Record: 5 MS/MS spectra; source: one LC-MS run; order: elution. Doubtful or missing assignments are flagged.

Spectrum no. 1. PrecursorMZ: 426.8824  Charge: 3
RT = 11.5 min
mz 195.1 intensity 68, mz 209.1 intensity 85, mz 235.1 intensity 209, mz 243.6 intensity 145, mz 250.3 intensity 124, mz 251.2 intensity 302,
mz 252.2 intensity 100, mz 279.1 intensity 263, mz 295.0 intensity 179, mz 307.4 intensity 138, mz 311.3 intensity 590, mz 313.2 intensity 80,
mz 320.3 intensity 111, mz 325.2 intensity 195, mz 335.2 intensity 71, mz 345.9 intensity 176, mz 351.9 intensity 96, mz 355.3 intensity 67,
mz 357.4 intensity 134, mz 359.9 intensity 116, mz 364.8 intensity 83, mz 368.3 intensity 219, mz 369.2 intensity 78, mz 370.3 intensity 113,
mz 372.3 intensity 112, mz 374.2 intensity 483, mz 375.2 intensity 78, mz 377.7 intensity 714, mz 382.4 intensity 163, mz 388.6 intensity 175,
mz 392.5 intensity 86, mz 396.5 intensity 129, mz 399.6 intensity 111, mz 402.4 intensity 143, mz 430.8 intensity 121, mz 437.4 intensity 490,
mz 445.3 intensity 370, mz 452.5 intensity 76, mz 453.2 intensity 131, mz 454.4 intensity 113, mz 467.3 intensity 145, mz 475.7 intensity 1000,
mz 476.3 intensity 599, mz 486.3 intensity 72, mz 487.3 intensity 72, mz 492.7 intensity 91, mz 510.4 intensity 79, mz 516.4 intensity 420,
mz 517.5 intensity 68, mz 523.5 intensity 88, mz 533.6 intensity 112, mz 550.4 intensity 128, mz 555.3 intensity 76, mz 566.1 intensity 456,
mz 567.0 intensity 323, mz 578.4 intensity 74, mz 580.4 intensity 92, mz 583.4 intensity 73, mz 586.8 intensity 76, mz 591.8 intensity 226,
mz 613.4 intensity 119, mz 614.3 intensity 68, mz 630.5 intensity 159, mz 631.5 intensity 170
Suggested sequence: PHHNYNAAINK (confidence 99%)
What each peak is:
mz 195.1 intensity 68 ?, mz 209.1 intensity 85 ?, mz 235.1 intensity 209 b2, mz 243.6 intensity 145 b4++, mz 250.3 intensity 124 ?, mz 251.2 intensity 302 ?,
mz 252.2 intensity 100 ?, mz 279.1 intensity 263 ?, mz 295.0 intensity 179 ?, mz 307.4 intensity 138 ?, mz 311.3 intensity 590 ?, mz 313.2 intensity 80 ?,
mz 320.3 intensity 111 ?, mz 325.2 intensity 195 b5++, mz 335.2 intensity 71 ?, mz 345.9 intensity 176 ?, mz 351.9 intensity 96 ?, mz 355.3 intensity 67 ?,
mz 357.4 intensity 134 ?, mz 359.9 intensity 116 ?, mz 364.8 intensity 83 ?, mz 368.3 intensity 219 ?, mz 369.2 intensity 78 ?, mz 370.3 intensity 113 ?,
mz 372.3 intensity 112 b3, mz 374.2 intensity 483 y3, mz 375.2 intensity 78 y3 iso1, mz 377.7 intensity 714 ?, mz 382.4 intensity 163 b6++, mz 388.6 intensity 175 ?,
mz 392.5 intensity 86 ?, mz 396.5 intensity 129 ?, mz 399.6 intensity 111 ?, mz 402.4 intensity 143 ?, mz 430.8 intensity 121 ?, mz 437.4 intensity 490 ?,
mz 445.3 intensity 370 y4, mz 452.5 intensity 76 ?, mz 453.2 intensity 131 b8++, mz 454.4 intensity 113 ?, mz 467.3 intensity 145 ?, mz 475.7 intensity 1000 ?,
mz 476.3 intensity 599 ?, mz 486.3 intensity 72 b4, mz 487.3 intensity 72 ?, mz 492.7 intensity 91 ?, mz 510.4 intensity 79 ?, mz 516.4 intensity 420 y5,
mz 517.5 intensity 68 y5 iso1, mz 523.5 intensity 88 ?, mz 533.6 intensity 112 ?, mz 550.4 intensity 128 ?, mz 555.3 intensity 76 ?, mz 566.1 intensity 456 ?,
mz 567.0 intensity 323 ?, mz 578.4 intensity 74 ?, mz 580.4 intensity 92 ?, mz 583.4 intensity 73 ?, mz 586.8 intensity 76 ?, mz 591.8 intensity 226 ?,
mz 613.4 intensity 119 ?, mz 614.3 intensity 68 ?, mz 630.5 intensity 159 ?, mz 631.5 intensity 170 ?

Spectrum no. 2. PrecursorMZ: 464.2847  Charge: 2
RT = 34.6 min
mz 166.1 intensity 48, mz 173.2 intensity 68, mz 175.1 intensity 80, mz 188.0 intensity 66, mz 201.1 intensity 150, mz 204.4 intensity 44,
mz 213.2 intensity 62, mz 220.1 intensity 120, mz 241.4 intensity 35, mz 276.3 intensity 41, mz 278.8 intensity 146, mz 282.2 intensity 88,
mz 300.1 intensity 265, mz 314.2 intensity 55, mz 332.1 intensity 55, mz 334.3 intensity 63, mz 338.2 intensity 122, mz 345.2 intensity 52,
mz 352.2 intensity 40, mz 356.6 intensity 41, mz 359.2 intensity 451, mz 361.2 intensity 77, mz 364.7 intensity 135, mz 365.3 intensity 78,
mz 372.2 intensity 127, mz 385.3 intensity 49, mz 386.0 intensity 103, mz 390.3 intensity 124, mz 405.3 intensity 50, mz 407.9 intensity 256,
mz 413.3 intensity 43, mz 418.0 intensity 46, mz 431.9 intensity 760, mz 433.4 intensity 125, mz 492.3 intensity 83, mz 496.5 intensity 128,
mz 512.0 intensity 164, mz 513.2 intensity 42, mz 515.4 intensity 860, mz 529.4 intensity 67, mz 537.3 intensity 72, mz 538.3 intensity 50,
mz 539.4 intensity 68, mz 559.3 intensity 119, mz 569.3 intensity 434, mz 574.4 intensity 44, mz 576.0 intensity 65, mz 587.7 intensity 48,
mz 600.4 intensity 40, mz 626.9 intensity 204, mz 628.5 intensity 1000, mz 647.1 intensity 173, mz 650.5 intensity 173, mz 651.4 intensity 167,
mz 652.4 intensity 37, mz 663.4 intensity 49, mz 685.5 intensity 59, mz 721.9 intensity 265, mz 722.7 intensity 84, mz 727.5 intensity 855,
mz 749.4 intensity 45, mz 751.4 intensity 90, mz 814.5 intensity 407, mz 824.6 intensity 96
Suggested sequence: ISVIRPS(+27.99)K (confidence 55%) or ISVIRPSK(+27.99) (confidence 35%)
Too few site-determining ions to place the modification firmly.
What each peak is under the best match:
mz 166.1 intensity 48 ?, mz 173.2 intensity 68 a2, mz 175.1 intensity 80 ?, mz 188.0 intensity 66 ?, mz 201.1 intensity 150 b2, mz 204.4 intensity 44 ?,
mz 213.2 intensity 62 ?, mz 220.1 intensity 120 ?, mz 241.4 intensity 35 ?, mz 276.3 intensity 41 ?, mz 278.8 intensity 146 ?, mz 282.2 intensity 88 b3-H2O,
mz 300.1 intensity 265 b3, mz 314.2 intensity 55 ?, mz 332.1 intensity 55 ?, mz 334.3 intensity 63 ?, mz 338.2 intensity 122 ?, mz 345.2 intensity 52 ?,
mz 352.2 intensity 40 ?, mz 356.6 intensity 41 ?, mz 359.2 intensity 451 y3, mz 361.2 intensity 77 ?, mz 364.7 intensity 135 ?, mz 365.3 intensity 78 ?,
mz 372.2 intensity 127 ?, mz 385.3 intensity 49 a4, mz 386.0 intensity 103 ?, mz 390.3 intensity 124 ?, mz 405.3 intensity 50 ?, mz 407.9 intensity 256 y7++,
mz 413.3 intensity 43 b4, mz 418.0 intensity 46 ?, mz 431.9 intensity 760 ?, mz 433.4 intensity 125 ?, mz 492.3 intensity 83 ?, mz 496.5 intensity 128 ?,
mz 512.0 intensity 164 ?, mz 513.2 intensity 42 ?, mz 515.4 intensity 860 y4, mz 529.4 intensity 67 ?, mz 537.3 intensity 72 ?, mz 538.3 intensity 50 ?,
mz 539.4 intensity 68 ?, mz 559.3 intensity 119 ?, mz 569.3 intensity 434 b5, mz 574.4 intensity 44 ?, mz 576.0 intensity 65 ?, mz 587.7 intensity 48 ?,
mz 600.4 intensity 40 ?, mz 626.9 intensity 204 ?, mz 628.5 intensity 1000 y5, mz 647.1 intensity 173 ?, mz 650.5 intensity 173 ?, mz 651.4 intensity 167 ?,
mz 652.4 intensity 37 ?, mz 663.4 intensity 49 ?, mz 685.5 intensity 59 ?, mz 721.9 intensity 265 ?, mz 722.7 intensity 84 ?, mz 727.5 intensity 855 y6,
mz 749.4 intensity 45 ?, mz 751.4 intensity 90 ?, mz 814.5 intensity 407 y7, mz 824.6 intensity 96 ?

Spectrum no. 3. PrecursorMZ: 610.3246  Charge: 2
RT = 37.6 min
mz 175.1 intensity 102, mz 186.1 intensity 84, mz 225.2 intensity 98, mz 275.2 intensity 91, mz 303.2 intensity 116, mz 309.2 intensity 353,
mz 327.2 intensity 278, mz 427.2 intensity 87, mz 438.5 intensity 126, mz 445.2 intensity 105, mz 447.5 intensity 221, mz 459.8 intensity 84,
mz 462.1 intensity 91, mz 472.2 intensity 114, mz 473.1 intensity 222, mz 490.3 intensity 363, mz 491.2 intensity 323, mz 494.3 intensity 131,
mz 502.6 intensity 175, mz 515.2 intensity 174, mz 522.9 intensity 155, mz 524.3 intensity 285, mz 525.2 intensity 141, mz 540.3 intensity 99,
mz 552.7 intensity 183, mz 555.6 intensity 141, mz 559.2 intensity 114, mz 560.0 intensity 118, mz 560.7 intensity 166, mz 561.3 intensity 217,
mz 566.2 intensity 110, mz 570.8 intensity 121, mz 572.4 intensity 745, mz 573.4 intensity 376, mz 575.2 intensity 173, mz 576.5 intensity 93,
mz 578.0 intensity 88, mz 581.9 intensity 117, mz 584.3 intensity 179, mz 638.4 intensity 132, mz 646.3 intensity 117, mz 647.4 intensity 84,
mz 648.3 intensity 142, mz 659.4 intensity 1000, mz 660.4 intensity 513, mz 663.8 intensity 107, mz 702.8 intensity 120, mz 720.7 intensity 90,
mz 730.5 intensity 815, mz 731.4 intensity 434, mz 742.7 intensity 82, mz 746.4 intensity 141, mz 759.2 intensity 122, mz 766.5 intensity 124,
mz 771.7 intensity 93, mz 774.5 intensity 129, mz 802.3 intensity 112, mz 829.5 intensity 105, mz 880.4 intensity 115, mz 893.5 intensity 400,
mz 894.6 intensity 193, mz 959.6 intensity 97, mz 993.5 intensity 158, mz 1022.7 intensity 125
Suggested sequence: (+27.99)-LGQYASPTAKR (confidence 70%)
What each peak is:
mz 175.1 intensity 102 y1, mz 186.1 intensity 84 ?, mz 225.2 intensity 98 ?, mz 275.2 intensity 91 ?, mz 303.2 intensity 116 y2, mz 309.2 intensity 353 b3-H2O,
mz 327.2 intensity 278 b3, mz 427.2 intensity 87 ?, mz 438.5 intensity 126 ?, mz 445.2 intensity 105 ?, mz 447.5 intensity 221 y8++, mz 459.8 intensity 84 ?,
mz 462.1 intensity 91 ?, mz 472.2 intensity 114 b4-H2O, mz 473.1 intensity 222 b4-NH3, mz 490.3 intensity 363 b4, mz 491.2 intensity 323 ?, mz 494.3 intensity 131 ?,
mz 502.6 intensity 175 ?, mz 515.2 intensity 174 ?, mz 522.9 intensity 155 ?, mz 524.3 intensity 285 ?, mz 525.2 intensity 141 ?, mz 540.3 intensity 99 ?,
mz 552.7 intensity 183 ?, mz 555.6 intensity 141 ?, mz 559.2 intensity 114 ?, mz 560.0 intensity 118 ?, mz 560.7 intensity 166 ?, mz 561.3 intensity 217 b5,
mz 566.2 intensity 110 ?, mz 570.8 intensity 121 ?, mz 572.4 intensity 745 y5, mz 573.4 intensity 376 y5 iso1, mz 575.2 intensity 173 ?, mz 576.5 intensity 93 ?,
mz 578.0 intensity 88 ?, mz 581.9 intensity 117 ?, mz 584.3 intensity 179 ?, mz 638.4 intensity 132 ?, mz 646.3 intensity 117 ?, mz 647.4 intensity 84 ?,
mz 648.3 intensity 142 b6, mz 659.4 intensity 1000 y6, mz 660.4 intensity 513 y6 iso1, mz 663.8 intensity 107 ?, mz 702.8 intensity 120 ?, mz 720.7 intensity 90 ?,
mz 730.5 intensity 815 y7, mz 731.4 intensity 434 y7 iso1, mz 742.7 intensity 82 ?, mz 746.4 intensity 141 ?, mz 759.2 intensity 122 ?, mz 766.5 intensity 124 ?,
mz 771.7 intensity 93 ?, mz 774.5 intensity 129 ?, mz 802.3 intensity 112 ?, mz 829.5 intensity 105 ?, mz 880.4 intensity 115 ?, mz 893.5 intensity 400 y8,
mz 894.6 intensity 193 y8 iso1, mz 959.6 intensity 97 ?, mz 993.5 intensity 158 ?, mz 1022.7 intensity 125 ?

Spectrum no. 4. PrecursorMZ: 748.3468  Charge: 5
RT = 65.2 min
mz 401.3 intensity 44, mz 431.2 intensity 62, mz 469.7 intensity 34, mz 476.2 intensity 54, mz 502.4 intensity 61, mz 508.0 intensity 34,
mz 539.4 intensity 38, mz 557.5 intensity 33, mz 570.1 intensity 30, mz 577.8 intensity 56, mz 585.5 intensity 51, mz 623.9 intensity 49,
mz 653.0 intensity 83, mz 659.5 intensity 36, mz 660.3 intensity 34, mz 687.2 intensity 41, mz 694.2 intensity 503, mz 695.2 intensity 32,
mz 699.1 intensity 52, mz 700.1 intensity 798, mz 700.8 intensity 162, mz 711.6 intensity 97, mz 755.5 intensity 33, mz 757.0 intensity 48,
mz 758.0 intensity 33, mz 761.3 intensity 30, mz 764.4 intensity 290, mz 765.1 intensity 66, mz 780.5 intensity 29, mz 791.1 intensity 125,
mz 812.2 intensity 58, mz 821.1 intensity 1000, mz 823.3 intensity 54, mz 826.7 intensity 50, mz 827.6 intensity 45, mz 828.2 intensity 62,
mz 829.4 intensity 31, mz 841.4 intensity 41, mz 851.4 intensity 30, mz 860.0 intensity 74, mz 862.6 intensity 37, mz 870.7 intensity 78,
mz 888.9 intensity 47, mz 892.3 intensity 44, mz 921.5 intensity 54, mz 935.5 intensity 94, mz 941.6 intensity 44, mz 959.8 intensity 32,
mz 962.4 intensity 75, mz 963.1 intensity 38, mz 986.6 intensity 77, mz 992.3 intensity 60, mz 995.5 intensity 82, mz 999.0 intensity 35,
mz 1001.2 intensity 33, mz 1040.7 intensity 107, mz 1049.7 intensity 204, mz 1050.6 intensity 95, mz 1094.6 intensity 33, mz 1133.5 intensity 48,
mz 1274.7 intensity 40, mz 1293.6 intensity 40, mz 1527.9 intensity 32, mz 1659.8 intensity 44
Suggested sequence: DHSHGPPLPQGPPPLLPMSC(+57.02)SSC(+57.02)QHATFGTN(+0.98)GAQR (confidence 85%)
What each peak is:
mz 401.3 intensity 44 ?, mz 431.2 intensity 62 y4, mz 469.7 intensity 34 ?, mz 476.2 intensity 54 ?, mz 502.4 intensity 61 ?, mz 508.0 intensity 34 ?,
mz 539.4 intensity 38 ?, mz 557.5 intensity 33 ?, mz 570.1 intensity 30 ?, mz 577.8 intensity 56 ?, mz 585.5 intensity 51 ?, mz 623.9 intensity 49 ?,
mz 653.0 intensity 83 b19+++, mz 659.5 intensity 36 b13++, mz 660.3 intensity 34 ?, mz 687.2 intensity 41 ?, mz 694.2 intensity 503 y19-H2O+++, mz 695.2 intensity 32 ?,
mz 699.1 intensity 52 ?, mz 700.1 intensity 798 y19+++, mz 700.8 intensity 162 ?, mz 711.6 intensity 97 ?, mz 755.5 intensity 33 ?, mz 757.0 intensity 48 ?,
mz 758.0 intensity 33 ?, mz 761.3 intensity 30 ?, mz 764.4 intensity 290 b15++ or b22+++, mz 765.1 intensity 66 ?, mz 780.5 intensity 29 ?, mz 791.1 intensity 125 ?,
mz 812.2 intensity 58 ?, mz 821.1 intensity 1000 b16++, mz 823.3 intensity 54 b8-H2O, mz 826.7 intensity 50 ?, mz 827.6 intensity 45 ?, mz 828.2 intensity 62 ?,
mz 829.4 intensity 31 ?, mz 841.4 intensity 41 b8, mz 851.4 intensity 30 y8, mz 860.0 intensity 74 ?, mz 862.6 intensity 37 ?, mz 870.7 intensity 78 ?,
mz 888.9 intensity 47 ?, mz 892.3 intensity 44 ?, mz 921.5 intensity 54 ?, mz 935.5 intensity 94 ?, mz 941.6 intensity 44 ?, mz 959.8 intensity 32 ?,
mz 962.4 intensity 75 ?, mz 963.1 intensity 38 ?, mz 986.6 intensity 77 ?, mz 992.3 intensity 60 ?, mz 995.5 intensity 82 ?, mz 999.0 intensity 35 ?,
mz 1001.2 intensity 33 ?, mz 1040.7 intensity 107 y19-H2O++, mz 1049.7 intensity 204 y19++ or b20-H2O++, mz 1050.6 intensity 95 ?, mz 1094.6 intensity 33 ?, mz 1133.5 intensity 48 ?,
mz 1274.7 intensity 40 ?, mz 1293.6 intensity 40 ?, mz 1527.9 intensity 32 b15, mz 1659.8 intensity 44 ?

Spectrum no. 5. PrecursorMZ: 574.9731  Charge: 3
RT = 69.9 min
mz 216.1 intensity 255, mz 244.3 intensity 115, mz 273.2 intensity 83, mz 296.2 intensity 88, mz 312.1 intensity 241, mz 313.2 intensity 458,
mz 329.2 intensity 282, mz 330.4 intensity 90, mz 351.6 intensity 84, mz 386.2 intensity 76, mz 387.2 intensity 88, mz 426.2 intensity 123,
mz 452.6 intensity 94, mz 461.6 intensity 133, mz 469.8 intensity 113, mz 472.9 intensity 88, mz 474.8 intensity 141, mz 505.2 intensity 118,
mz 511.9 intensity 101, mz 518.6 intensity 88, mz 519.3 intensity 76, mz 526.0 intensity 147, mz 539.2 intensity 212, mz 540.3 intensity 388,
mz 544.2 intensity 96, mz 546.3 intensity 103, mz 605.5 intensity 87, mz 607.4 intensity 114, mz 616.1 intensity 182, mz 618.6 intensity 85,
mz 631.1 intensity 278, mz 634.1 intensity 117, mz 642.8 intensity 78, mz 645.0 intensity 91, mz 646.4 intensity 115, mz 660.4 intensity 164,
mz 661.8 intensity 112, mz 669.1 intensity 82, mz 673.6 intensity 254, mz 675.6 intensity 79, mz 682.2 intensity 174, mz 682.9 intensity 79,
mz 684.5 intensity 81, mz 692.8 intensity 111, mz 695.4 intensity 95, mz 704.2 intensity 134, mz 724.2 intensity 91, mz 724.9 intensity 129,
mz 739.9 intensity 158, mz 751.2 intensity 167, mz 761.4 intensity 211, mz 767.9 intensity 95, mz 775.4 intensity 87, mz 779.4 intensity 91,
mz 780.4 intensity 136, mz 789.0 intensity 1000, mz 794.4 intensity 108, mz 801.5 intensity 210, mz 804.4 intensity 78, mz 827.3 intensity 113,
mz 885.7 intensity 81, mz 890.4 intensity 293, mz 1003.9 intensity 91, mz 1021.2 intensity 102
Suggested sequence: (+27.99)-KFPSGTFEQVSQLVK (confidence 55%) or K(+27.99)FPSGTFEQVSQLVK (confidence 10%) or KFPS(+27.99)GTFEQVSQLVK (confidence 10%)
Too few site-determining ions to place the modification firmly.
What each peak is under the best match:
mz 216.1 intensity 255 ?, mz 244.3 intensity 115 ?, mz 273.2 intensity 83 b5++, mz 296.2 intensity 88 ?, mz 312.1 intensity 241 ?, mz 313.2 intensity 458 ?,
mz 329.2 intensity 282 ?, mz 330.4 intensity 90 ?, mz 351.6 intensity 84 ?, mz 386.2 intensity 76 ?, mz 387.2 intensity 88 ?, mz 426.2 intensity 123 ?,
mz 452.6 intensity 94 ?, mz 461.6 intensity 133 ?, mz 469.8 intensity 113 ?, mz 472.9 intensity 88 ?, mz 474.8 intensity 141 ?, mz 505.2 intensity 118 ?,
mz 511.9 intensity 101 ?, mz 518.6 intensity 88 ?, mz 519.3 intensity 76 ?, mz 526.0 intensity 147 b9++, mz 539.2 intensity 212 y9++, mz 540.3 intensity 388 ?,
mz 544.2 intensity 96 ?, mz 546.3 intensity 103 ?, mz 605.5 intensity 87 ?, mz 607.4 intensity 114 ?, mz 616.1 intensity 182 ?, mz 618.6 intensity 85 y11++ or b11++,
mz 631.1 intensity 278 ?, mz 634.1 intensity 117 ?, mz 642.8 intensity 78 ?, mz 645.0 intensity 91 ?, mz 646.4 intensity 115 b6, mz 660.4 intensity 164 ?,
mz 661.8 intensity 112 y12++, mz 669.1 intensity 82 ?, mz 673.6 intensity 254 y6, mz 675.6 intensity 79 ?, mz 682.2 intensity 174 ?, mz 682.9 intensity 79 b12++,
mz 684.5 intensity 81 ?, mz 692.8 intensity 111 ?, mz 695.4 intensity 95 ?, mz 704.2 intensity 134 ?, mz 724.2 intensity 91 ?, mz 724.9 intensity 129 ?,
mz 739.9 intensity 158 ?, mz 751.2 intensity 167 ?, mz 761.4 intensity 211 ?, mz 767.9 intensity 95 ?, mz 775.4 intensity 87 ?, mz 779.4 intensity 91 ?,
mz 780.4 intensity 136 ?, mz 789.0 intensity 1000 b14++, mz 794.4 intensity 108 ?, mz 801.5 intensity 210 y7, mz 804.4 intensity 78 ?, mz 827.3 intensity 113 ?,
mz 885.7 intensity 81 ?, mz 890.4 intensity 293 ?, mz 1003.9 intensity 91 ?, mz 1021.2 intensity 102 ?

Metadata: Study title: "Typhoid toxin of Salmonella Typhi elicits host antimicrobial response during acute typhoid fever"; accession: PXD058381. Taxonomy: Homo sapiens. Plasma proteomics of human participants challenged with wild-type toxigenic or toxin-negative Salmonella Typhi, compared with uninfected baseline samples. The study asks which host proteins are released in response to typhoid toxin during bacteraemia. The sample: material: blood plasma, immunodepleted of 14 abundant proteins. Protease: trypsin. Fragmentation was carried out by CID, with LTQ Orbitrap Elite as the instrument. MS2 resolution: low (0.5 m/z tolerance).